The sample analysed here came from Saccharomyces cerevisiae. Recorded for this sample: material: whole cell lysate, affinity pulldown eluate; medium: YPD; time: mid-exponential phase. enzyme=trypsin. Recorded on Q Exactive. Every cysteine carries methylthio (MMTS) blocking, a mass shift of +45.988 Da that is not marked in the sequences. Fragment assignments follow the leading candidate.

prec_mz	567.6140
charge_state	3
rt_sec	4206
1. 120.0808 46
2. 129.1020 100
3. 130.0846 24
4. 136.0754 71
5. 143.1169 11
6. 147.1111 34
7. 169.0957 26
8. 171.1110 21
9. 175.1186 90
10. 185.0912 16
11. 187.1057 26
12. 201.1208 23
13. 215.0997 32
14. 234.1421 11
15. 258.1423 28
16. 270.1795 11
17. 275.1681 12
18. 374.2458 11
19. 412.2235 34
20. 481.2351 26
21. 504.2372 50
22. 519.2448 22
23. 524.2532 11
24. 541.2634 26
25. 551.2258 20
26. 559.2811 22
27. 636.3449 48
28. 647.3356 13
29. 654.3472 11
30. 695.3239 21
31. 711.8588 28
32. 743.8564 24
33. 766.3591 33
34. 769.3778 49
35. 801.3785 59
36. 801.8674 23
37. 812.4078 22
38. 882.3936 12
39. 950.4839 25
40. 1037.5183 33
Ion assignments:
y1-H2O 129.1020
y1-NH3 130.0846
y1 147.1111
a2 187.1057
b2 215.0997
y2-NH3 258.1423
y2 275.1681
y3 412.2235
y4 541.2634
y5-H2O 636.3449
y5 654.3472
y12-CH4SO++ 711.8588
y12++ 743.8564
y13-CH4SO++ 769.3778
y13++ 801.3785
y7 812.4078
Leading candidate: VDLM(ox)REESALEHQK (99%)
PTMs: oxidation on M4
Calculated monoisotopic mass: 1699.8199 Da
Error: +0.1 ppm
Bonds covered: 8 of 13
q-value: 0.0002
Source protein: Eukaryotic translation initiation factor 2 subunit gamma (GCD11, P32481)
Location: 251-264
Measured neutral mass: 1699.820 Da